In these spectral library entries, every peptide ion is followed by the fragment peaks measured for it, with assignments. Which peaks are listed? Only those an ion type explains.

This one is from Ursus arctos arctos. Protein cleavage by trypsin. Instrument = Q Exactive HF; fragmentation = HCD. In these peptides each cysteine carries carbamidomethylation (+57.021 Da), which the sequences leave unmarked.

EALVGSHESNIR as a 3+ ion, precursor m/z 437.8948
102.056   31.6% a1
110.072   99.1% immonium H
173.093   26.3% a2
175.120   100.0% y1
183.077   13.3% b2-H2O
201.088   15.2% b2
225.099   10.2% internal-SH
264.110   10.6% internal-GSH-H2O
267.110   10.2% internal-HE
282.121   13.7% internal-GSH
296.161   11.8% b3-H2O
378.195   96.9% y6^2+
412.706   11.2% y7-H2O^2+
421.711   26.8% y7^2+
441.216   17.2% y8-H2O^2+
450.222   95.5% y8^2+
489.280   57.7% y4
499.756   50.0% y9^2+
618.321   88.9% y5
755.381   23.1% y6
899.435   32.6% y8
Estimated probability: 99%

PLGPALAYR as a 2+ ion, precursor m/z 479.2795
70.066   100.0% immonium P
86.097   5.6% immonium L/I
127.087   2.4% internal-GP-CO
136.076   1.6% immonium Y
141.102   1.1% internal-PA-CO
155.081   2.9% internal-GP
169.097   2.5% internal-PA
175.119   7.5% y1
183.149   77.2% a2
211.144   16.5% b2
226.118   3.8% internal-GPA
268.166   9.0% b3
282.182   1.0% internal-PAL
321.155   2.6% y2-NH3
338.183   2.0% y2
339.202   1.9% internal-LGPA
345.700   7.0% y6^2+
392.192   1.3% y3-NH3
409.219   6.8% y3
522.303   7.1% y4
593.341   6.8% y5
690.394   18.0% y6
730.389   4.6% y7-NH3
747.415   76.6% y7
860.500   21.0% y8
Estimated probability: 99%